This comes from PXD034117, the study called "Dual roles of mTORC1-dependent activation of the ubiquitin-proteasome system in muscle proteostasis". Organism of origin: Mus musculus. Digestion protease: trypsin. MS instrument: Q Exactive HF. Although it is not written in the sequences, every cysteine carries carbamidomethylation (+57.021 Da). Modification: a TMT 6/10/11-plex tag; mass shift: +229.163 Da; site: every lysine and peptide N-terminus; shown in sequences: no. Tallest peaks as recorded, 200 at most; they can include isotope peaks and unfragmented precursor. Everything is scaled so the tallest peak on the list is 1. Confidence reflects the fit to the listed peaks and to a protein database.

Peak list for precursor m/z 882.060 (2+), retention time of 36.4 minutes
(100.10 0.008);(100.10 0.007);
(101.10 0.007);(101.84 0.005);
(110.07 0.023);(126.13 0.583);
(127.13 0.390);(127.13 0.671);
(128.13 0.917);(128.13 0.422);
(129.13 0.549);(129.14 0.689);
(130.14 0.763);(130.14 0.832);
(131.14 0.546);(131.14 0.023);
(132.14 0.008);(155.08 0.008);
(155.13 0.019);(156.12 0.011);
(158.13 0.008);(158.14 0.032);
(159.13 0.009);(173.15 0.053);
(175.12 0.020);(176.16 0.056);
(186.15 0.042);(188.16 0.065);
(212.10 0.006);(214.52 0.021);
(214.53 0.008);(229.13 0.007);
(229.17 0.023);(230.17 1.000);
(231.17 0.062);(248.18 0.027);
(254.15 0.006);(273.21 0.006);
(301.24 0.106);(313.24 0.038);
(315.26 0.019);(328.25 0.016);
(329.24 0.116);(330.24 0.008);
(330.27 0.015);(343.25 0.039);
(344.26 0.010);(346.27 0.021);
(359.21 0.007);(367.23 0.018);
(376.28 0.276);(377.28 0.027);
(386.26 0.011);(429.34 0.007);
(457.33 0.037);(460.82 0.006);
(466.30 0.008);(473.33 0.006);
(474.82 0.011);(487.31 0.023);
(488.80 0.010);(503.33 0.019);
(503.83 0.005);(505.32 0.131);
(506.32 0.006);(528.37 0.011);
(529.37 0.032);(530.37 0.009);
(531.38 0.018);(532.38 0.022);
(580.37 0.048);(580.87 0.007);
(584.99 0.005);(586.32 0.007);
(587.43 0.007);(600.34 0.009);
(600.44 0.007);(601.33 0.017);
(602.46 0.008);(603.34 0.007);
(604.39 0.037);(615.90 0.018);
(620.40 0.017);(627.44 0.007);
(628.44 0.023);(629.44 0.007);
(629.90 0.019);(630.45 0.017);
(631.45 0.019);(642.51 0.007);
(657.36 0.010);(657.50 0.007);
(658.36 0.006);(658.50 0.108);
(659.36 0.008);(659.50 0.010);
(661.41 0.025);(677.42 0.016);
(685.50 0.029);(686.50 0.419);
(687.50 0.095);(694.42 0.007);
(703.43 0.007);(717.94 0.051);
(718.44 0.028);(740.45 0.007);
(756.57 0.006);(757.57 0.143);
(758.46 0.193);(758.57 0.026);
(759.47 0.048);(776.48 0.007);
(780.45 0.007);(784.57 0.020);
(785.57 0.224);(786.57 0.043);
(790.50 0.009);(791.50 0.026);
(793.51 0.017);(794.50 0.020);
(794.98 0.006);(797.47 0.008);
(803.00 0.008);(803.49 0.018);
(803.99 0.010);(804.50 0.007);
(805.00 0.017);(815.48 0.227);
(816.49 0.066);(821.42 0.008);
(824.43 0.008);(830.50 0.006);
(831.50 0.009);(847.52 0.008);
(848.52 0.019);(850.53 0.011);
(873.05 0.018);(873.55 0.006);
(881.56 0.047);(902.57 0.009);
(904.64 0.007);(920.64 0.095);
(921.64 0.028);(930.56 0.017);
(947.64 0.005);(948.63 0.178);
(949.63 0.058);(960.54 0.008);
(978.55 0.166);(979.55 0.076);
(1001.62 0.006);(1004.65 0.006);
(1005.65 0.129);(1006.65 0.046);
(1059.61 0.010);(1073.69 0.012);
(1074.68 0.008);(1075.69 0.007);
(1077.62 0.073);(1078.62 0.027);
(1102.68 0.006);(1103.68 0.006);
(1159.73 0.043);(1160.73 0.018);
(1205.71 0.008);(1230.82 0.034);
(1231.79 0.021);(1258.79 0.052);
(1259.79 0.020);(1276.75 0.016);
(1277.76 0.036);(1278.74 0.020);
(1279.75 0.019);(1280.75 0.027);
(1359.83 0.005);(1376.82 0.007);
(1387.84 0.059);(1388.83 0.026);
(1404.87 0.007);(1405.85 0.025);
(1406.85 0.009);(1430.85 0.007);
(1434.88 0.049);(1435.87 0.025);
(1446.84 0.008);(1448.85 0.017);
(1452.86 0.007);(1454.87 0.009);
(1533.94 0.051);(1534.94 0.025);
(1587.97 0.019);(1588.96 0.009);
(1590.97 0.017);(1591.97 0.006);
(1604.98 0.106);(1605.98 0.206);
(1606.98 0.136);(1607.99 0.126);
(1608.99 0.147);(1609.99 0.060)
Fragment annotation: 376.28 y1; 505.32 y2; 604.39 y3; 661.41 y4; 758.46 y5; 815.48 y6; 978.55 y7; 1077.62 y8; 1434.88 y9; 717.94 y9^2; 329.24 b1; 686.50 b2; 785.57 b3; 948.63 b4; 1005.65 b5; 503.33 b5^2; 1159.73 b7; 580.37 b7^2; 1258.79 b8; 629.90 b8^2; 1387.84 b9; 694.42 b9^2; 487.31 y2-H2O; 740.45 y5-H2O; 797.47 y6-H2O; 960.54 y7-H2O; 1059.61 y8-H2O; 301.24 a1; 658.50 a2; 757.57 a3; 920.64 a4; 1359.83 a9; 873.05 precursor-H2O^2; 155.08 int(GP); 212.10 int(GPG); 254.15 int(PGV); 429.34 int(KV-CO); 457.33 int(KV); 620.40 int(KVY); 677.42 int(KVYG); 230.17 cleaved tag; 126.13 reporter; 127.13 reporter; 127.13 reporter; 128.13 reporter; 128.13 reporter; 129.13 reporter; 129.14 reporter; 130.14 reporter; 130.14 reporter; 131.14 reporter; 131.14 reporter; 132.14 reporter+i; 231.17 cleaved tag+i; 330.24 b1+i; 377.28 y1+i; 503.83 b5^2+i; 506.32 y2+i; 580.87 b7^2+i; 659.50 a2+i; 687.50 b2+i; 718.44 y9^2+i; 758.57 a3+i; 759.47 y5+i; 786.57 b3+i; 816.49 y6+i; 873.55 precursor-H2O^2+i; 921.64 a4+i; 949.63 b4+i; 979.55 y7+i; 1006.65 b5+i; 1078.62 y8+i; 1160.73 b7+i; 1259.79 b8+i; 1388.83 b9+i
Suggested sequence: VKVYGPGVEK
Match probability: 99%
Mods: only the fixed ones; Molecular formula: C74[13C]12H142N15[15N]3O20; Share of listed intensity explained: 81%; Measured neutral mass: 1762.105 Da; Residues the ladder does not order: none